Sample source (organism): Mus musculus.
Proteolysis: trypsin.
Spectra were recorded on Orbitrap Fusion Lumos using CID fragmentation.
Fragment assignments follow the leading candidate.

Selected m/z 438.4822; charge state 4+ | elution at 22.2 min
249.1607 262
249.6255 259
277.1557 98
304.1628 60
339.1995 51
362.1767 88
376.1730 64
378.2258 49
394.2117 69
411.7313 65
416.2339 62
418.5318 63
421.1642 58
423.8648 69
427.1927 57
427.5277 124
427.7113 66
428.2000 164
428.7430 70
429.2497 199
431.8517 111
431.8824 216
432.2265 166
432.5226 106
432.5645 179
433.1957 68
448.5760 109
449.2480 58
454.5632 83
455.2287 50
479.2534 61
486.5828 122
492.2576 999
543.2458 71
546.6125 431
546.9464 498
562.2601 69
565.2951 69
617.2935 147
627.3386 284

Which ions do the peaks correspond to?
a(2) (249.16) | y(4)++ (249.63) | b(2) (277.16) | y(2) (304.16) | y(7)++ (427.71) | b(7)++ (449.25) | y(11)+++ (454.56) | y(12)+++ (492.26) | y(13)+++ (546.61) | y(13)+++ isotope (546.95) | y(10)++ (617.29) | b(10)++ (627.34)

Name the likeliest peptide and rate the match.
LYIKHNQLQDGHER (confidence 0.98)

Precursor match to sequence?
m/z (calc) = 438.4800; error = +4.9 ppm.

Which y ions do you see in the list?
y2, y4, y7, y10, y11, y12 and y13.

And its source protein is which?
SWI/SNF-related matrix-associated actin-dependent regulator of chromatin subfamily D member 2 (Smarcd2, Q99JR8), residues 337 to 350.